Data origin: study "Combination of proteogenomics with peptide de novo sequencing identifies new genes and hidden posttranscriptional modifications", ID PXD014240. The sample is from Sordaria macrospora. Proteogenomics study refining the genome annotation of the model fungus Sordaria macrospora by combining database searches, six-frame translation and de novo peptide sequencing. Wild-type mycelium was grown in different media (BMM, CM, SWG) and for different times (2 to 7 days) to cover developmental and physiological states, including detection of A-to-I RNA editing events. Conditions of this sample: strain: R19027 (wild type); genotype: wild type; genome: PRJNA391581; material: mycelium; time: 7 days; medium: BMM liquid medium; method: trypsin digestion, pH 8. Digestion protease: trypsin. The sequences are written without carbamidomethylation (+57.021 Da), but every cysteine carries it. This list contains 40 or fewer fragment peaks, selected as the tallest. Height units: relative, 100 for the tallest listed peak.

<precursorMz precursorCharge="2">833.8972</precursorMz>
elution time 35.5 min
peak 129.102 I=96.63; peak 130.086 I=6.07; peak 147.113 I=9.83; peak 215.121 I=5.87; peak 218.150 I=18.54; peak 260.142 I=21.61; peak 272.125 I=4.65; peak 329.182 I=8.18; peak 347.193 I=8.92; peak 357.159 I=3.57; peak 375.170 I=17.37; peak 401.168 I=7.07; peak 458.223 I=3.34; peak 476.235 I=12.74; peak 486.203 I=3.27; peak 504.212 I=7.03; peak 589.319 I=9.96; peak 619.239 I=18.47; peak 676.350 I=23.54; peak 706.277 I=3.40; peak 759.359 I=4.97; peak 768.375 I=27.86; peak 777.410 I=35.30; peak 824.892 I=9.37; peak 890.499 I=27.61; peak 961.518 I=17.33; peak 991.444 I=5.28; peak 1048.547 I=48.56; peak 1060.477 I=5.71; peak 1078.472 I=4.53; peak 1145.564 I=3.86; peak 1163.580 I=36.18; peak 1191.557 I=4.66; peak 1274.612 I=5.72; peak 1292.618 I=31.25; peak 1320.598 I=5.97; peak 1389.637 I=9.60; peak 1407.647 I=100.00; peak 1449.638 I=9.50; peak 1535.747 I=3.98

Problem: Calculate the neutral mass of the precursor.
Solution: Neutral mass = 2 × (m/z − 1.00728) = 1665.780 Da.

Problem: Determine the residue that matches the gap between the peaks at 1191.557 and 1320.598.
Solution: Observed difference: 129.041. Matching residue: glutamate (E). Residue mass: 129.043.

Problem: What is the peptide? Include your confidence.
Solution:
1) MKDEDSALTSLEEAK	0.99

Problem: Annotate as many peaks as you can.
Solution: y1-H2O = 129.102; y1-NH3 = 130.086; y1 = 147.113; y2 = 218.150; b2 = 260.142; y3-H2O = 329.182; y3 = 347.193; b3-H2O = 357.159; b3 = 375.170; y4-H2O = 458.223; y4 = 476.235; b4-H2O = 486.203; b4 = 504.212; y5 = 589.319; b5 = 619.239; y6 = 676.350; b6 = 706.277; y14²⁺ = 768.375; parent-H2O²⁺ = 824.892; y9 = 961.518; b9 = 991.444; y10 = 1048.547; b10 = 1078.472; y11-H2O = 1145.564; y11 = 1163.580; b11 = 1191.557; y12-H2O = 1274.612; y12 = 1292.618; b12 = 1320.598; y13-H2O = 1389.637; y13 = 1407.647; b13 = 1449.638; y14 = 1535.747

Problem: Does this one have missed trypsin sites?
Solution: 1, C-terminal to K2.

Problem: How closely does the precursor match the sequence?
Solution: From the calculated m/z, 833.8956, an error of +1.9 ppm follows.

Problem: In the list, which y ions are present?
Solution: y1, y2, y3, y4, y5, y6, y9, y10, y11, y12, y13 and y14.